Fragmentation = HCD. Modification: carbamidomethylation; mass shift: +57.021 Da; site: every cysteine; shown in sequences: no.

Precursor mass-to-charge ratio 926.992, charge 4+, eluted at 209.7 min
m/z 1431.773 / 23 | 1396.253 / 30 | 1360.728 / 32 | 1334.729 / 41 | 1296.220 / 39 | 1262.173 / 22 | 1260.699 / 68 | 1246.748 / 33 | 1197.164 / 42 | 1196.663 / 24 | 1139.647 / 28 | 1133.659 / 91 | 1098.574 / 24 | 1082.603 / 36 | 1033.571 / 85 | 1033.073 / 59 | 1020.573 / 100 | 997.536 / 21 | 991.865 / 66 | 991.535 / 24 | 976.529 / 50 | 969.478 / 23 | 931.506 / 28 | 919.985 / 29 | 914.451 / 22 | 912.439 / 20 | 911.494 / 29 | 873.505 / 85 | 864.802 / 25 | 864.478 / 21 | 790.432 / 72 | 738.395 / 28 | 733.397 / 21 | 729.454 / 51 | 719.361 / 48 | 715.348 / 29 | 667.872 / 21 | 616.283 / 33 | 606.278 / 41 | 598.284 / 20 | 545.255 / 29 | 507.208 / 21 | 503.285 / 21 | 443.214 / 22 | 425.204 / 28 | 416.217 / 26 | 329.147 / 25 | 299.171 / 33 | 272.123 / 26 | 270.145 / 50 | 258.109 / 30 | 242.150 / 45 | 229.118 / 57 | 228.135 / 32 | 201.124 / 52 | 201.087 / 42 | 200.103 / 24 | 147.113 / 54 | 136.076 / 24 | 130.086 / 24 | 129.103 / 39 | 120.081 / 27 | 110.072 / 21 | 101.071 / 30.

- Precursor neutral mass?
  3703.939 Da. Working: subtract the proton mass 1.00728 from the m/z, then multiply by 4.

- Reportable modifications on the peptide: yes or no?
  The answer is no.

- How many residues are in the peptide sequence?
  35 residues long.

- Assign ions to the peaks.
  101.071 [Imm-Q] | 110.072 [Imm-H] | 120.081 [Imm-F] | 129.103 [y1-H2O] | 130.086 [y1-NH3] | 147.113 [y1] | 200.103 [internal AGA] | 258.109 [internal EAG] | 270.145 [b3-H2O] | 272.123 [internal AAE] | 299.171 [internal AVQ] | 329.147 [internal QEA] | 416.217 [b4] | 545.255 [b5] | 598.284 [b6-H2O] | 616.283 [b6] | 667.872 [y12²⁺] | 729.454 [y7] | 864.478 [y24³⁺] | 914.451 [b9] | 919.985 [y16²⁺] | 976.529 [y17²⁺] | 997.536 [y28³⁺] | 1033.073 [y18²⁺] | 1033.571 [y18²⁺+i] | 1082.603 [y19²⁺] | 1196.663 [y21²⁺] | 1197.164 [y21²⁺+i] | 1260.699 [y23²⁺] | 1296.220 [y24²⁺] | 1334.729 [y12] | 1360.728 [y25²⁺] | 1396.253 [y26²⁺] | 1431.773 [y27²⁺]

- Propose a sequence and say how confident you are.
  SSLQEAVQAAEAGADLVLLDNFKPEELHPTATVLK
How sure: almost certain, 99%

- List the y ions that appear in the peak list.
  y1, y7, y12, y16, y17, y18, y19, y21, y23, y24, y25, y26, y27 and y28.

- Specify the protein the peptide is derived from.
  Nicotinate-nucleotide pyrophosphorylase [carboxylating] (QPRT, Q15274), residues 203 to 237.

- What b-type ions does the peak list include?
  b4, b5, b6 and b9.